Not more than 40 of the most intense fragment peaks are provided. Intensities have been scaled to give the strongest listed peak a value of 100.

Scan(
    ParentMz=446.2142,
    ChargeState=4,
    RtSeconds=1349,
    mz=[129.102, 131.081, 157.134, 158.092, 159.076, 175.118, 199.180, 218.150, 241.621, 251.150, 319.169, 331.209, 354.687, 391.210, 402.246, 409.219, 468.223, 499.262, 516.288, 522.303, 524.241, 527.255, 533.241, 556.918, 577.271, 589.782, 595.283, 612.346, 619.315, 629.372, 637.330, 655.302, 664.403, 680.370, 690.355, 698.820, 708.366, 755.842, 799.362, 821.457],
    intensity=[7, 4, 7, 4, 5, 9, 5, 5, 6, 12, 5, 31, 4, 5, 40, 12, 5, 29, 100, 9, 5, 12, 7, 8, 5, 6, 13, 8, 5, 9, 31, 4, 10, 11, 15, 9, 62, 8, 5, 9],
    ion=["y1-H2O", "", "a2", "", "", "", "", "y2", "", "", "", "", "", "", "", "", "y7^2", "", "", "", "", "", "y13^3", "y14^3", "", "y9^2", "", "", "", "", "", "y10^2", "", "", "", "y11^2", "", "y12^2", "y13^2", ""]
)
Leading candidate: IASNSMKDWMDREAK
ID confidence: 90%
Share of listed intensity explained: 13%
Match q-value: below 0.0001
Protein: Uncharacterized protein (Amuc_1910, B2UNK8)
Taxon: Akkermansia muciniphila
Observed mass: 1780.828 Da
Stretches of unproven order: K7-D8, W9-E13, A14-K15
Probable co-eluting peptide: IHSAIDALNAGVR/3 at m/z 446.25, with y1 at 175.118, b2 at 251.150, y3 at 331.209, y4 at 402.246, b4 at 409.219, y5 at 516.288, b5 at 522.303, y6 at 629.372, b6 at 637.330, b7 at 708.366

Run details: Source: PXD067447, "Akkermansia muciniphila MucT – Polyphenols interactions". Sample species: Akkermansia muciniphila ATCC BAA-835. Sample conditions: strain: MucT (ATCC BAA-835); material: cells; medium: basal medium; treatment: vehicle control; time: 21 h. Proteolytic enzyme: trypsin. Acquisition details: instrument Orbitrap Exploris 480, fragmentation HCD.